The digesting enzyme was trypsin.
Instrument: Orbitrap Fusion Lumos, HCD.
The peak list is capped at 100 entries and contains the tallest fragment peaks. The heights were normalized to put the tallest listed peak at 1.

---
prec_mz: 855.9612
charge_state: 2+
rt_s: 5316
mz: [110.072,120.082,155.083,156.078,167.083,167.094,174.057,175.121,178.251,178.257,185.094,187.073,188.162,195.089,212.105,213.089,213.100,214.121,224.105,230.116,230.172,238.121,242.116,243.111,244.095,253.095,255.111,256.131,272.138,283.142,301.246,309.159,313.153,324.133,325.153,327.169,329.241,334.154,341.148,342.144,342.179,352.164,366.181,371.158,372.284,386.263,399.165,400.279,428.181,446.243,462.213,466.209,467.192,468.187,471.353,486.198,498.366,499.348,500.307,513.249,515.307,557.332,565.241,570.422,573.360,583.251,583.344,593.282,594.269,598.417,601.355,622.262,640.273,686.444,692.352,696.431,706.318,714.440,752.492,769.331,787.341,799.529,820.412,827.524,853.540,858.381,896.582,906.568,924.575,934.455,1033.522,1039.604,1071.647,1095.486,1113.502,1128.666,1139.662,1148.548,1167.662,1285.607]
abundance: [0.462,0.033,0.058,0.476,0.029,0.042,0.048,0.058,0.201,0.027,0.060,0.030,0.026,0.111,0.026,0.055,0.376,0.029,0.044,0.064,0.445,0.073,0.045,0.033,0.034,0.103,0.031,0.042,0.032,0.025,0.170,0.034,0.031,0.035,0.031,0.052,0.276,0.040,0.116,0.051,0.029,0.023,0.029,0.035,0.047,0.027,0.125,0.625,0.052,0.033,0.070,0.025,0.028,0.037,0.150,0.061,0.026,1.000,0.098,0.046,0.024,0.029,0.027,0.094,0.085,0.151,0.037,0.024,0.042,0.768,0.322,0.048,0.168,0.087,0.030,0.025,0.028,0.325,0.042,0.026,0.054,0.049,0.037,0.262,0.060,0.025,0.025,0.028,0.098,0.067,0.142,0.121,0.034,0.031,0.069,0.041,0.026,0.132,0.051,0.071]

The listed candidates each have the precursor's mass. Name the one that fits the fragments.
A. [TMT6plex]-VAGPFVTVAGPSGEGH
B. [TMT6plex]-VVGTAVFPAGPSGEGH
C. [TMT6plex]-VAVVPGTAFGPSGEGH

[TMT6plex]-VAVVPGTAFGPSGEGH (C). Totals of matched b and y ions: 11 for A, 10 for B and 19 for C.

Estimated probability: 0.99
Assigned peaks: 110.072: imm(H); 120.082: imm(F); 155.083: internal PG; 156.078: y1; 167.083: internal PS-H2O; 185.094: internal PS; 187.073: internal GE; 195.089: y2-H2O; 212.105: internal GTA-H2O; 213.100: y2; 224.105: internal GPS-H2O; 230.116: internal GTA; 230.172: cleaved tag; 238.121: internal PGT-H2O; 242.116: internal GPS; 244.095: internal GEG; 256.131: internal PGT; 301.246: a1; 324.133: y3-H2O; 327.169: internal PGTA; 329.241: b1; 342.144: y3; 371.158: internal PSGE; 372.284: a2; 399.165: y4; 400.279: b2; 428.181: internal PSGEG; 468.187: y5-H2O; 471.353: a3; 486.198: y5; 499.348: b3; 565.241: y6-H2O; 570.422: a4; 583.251: y6; 598.417: b4; 622.262: y7-H2O; 640.273: y7; 752.492: b6; 769.331: y8-H2O; 787.341: y8; 853.540: b7; 858.381: y9; 896.582: a8; 906.568: b8-H2O; 924.575: b8; 1071.647: b9; 1095.486: y12-H2O; 1113.502: y12; 1128.666: b10